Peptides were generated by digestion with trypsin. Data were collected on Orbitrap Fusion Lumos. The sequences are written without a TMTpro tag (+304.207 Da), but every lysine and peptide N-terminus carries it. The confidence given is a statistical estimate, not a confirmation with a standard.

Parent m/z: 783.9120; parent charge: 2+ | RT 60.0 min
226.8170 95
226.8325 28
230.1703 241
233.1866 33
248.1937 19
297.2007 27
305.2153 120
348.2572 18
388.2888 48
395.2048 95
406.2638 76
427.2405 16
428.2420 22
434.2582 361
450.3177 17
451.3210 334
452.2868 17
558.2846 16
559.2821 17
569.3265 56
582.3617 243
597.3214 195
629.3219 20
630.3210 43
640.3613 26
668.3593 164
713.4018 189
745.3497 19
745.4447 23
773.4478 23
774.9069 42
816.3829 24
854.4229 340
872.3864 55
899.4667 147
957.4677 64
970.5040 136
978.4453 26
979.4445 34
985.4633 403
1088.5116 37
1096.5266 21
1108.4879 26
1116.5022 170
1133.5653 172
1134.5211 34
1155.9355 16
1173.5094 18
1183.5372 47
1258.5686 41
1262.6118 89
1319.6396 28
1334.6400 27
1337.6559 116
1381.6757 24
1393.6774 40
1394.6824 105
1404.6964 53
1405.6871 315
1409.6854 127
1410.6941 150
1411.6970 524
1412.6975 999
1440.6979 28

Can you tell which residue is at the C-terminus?
Lysine, written K.

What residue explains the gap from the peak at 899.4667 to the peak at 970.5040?
Subtraction gives 71.0373, which matches the residue mass of alanine (A) (71.0371).

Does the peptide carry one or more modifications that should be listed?
Modifications to report: none.

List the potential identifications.
EYADAMMK (prob. 99%)

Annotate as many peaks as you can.
- y1, 451.3210
- y2, 582.3617
- y3, 713.4018
- y5, 899.4667
- y6, 970.5040
- y7, 1133.5653
- b1, 434.2582
- b2, 597.3214
- b3, 668.3593
- b5, 854.4229
- b6, 985.4633
- b7, 1116.5022
- y7-H2O++, 558.2846
- a1, 406.2638
- a2, 569.3265
- a3, 640.3613
- a6, 957.4677
- a7, 1088.5116
- precursor-H2O++, 774.9069
- whole tag, 305.2153

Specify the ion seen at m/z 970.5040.
The ion observed at m/z 970.5040 is y6. It represents the last 6 residues (ADAMMK), charge 1+.

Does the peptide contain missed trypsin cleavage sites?
Zero missed sites.

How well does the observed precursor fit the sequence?
Using the theoretical m/z of 783.9112, one obtains an error of +1.0 ppm.

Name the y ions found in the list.
y1, y2, y3, y5, y6 and y7.